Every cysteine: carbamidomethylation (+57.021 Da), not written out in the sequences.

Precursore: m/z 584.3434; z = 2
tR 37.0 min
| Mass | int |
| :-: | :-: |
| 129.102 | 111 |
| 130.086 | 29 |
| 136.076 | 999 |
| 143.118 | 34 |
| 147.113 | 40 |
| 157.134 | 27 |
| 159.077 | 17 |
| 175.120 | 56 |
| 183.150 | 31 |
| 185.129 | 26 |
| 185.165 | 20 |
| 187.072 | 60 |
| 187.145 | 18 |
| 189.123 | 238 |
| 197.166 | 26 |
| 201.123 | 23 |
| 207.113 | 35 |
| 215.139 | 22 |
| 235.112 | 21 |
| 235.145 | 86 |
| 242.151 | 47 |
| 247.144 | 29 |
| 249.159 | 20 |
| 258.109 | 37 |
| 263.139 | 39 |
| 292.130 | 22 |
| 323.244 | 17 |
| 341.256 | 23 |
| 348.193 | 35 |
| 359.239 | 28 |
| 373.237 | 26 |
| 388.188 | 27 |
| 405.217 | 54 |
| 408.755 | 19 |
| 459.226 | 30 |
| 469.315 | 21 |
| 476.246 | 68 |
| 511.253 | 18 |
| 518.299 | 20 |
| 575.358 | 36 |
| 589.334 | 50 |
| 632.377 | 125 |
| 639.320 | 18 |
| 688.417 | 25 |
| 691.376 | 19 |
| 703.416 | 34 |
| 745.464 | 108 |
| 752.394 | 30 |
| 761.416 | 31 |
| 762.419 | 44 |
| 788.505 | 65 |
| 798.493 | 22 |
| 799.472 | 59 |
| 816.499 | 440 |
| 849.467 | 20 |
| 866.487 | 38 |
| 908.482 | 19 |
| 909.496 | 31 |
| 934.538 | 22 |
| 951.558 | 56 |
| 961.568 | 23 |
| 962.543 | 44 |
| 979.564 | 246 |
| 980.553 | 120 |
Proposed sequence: KVIQYLAYVA (confidence 99%)
Elemental formula: C57H90N12O14
Precursor error: +2.0 ppm
Bond coverage: 6 of 9
Protein: Myosin-9 (MYH9, P35579)
Organism: Homo sapiens
Precursor neutral mass: 1166.672 Da
Termini: one end was not made by the enzyme
Peak annotations:
| m/z | ion |
|---|---|
| 136.076 | immonium Y |
| 816.499 | b7 |
| 979.564 | b8 |
| 189.123 | y2 |
| 632.377 | b5 |
| 745.464 | b6 |
| 235.145 | int YV-CO |
| 788.505 | a7 |
| 799.472 | b7-NH3 |
| 405.217 | y4-H2O |
| 242.151 | int IQ |
| 962.543 | b8-NH3 |
| 263.139 | int YV |
| 348.193 | int YLA |
| 157.134 | int LA-CO |
| 373.237 | b6++ |
| 185.129 | int LA |
| 341.256 | b3 |
| 292.130 | int QY |
| 798.493 | b7-H2O |
| 469.315 | b4 |
| 518.299 | int IQYL |
| 408.755 | b7++ |
| 511.253 | int YLAY |
| 323.244 | b3-H2O |

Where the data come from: Derived from Homo sapiens. Sample conditions: strain: HEK293T; material: cells; genotype: overexpression of GFP-USF2; treatment: GFP-Trap pull-down (bait GFP-USF2); extract: GFP-Trap eluate. Proteins were cut into peptides with trypsin. MS/MS on Orbitrap Exploris 240, fragmentation by HCD.